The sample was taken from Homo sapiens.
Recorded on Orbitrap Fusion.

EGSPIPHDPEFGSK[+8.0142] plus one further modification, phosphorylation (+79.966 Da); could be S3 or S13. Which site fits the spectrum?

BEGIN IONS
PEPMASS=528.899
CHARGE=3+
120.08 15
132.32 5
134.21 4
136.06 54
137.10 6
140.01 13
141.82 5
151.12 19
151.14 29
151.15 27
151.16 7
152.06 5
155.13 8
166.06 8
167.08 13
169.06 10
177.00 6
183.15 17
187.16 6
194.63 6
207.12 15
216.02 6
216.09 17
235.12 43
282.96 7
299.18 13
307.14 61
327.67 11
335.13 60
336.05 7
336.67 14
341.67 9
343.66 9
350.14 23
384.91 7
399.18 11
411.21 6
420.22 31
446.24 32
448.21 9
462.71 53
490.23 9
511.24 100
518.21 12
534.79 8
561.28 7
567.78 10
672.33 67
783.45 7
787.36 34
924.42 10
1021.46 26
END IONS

Judged by y8²⁺ at 462.71, y9²⁺ at 511.24 and y6 at 672.33, the fit is to S3 and not to S13. site: S3 | peptide: EGS[+79.9663]PIPHDPEFGSK[+8.0142].

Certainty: 0.99
Assignments: 511.24 (y9²⁺), 672.33 (y6), 462.71 (y8²⁺), 235.12 (int(PH)), 787.36 (y7), 446.24 (y4), 1021.46 (y9), 350.14 (int(PHD)), 120.08 (F immonium), 207.12 (int(PH-CO)), 336.67 (y6²⁺), 299.18 (y3), 518.21 (int(PEFGS)), 327.67 (y6-H2O²⁺), 924.42 (y8), 169.06 (b2-H2O), 567.78 (y10²⁺), 155.13 (y1), 336.05 (b3-H2O), 411.21 (y11³⁺)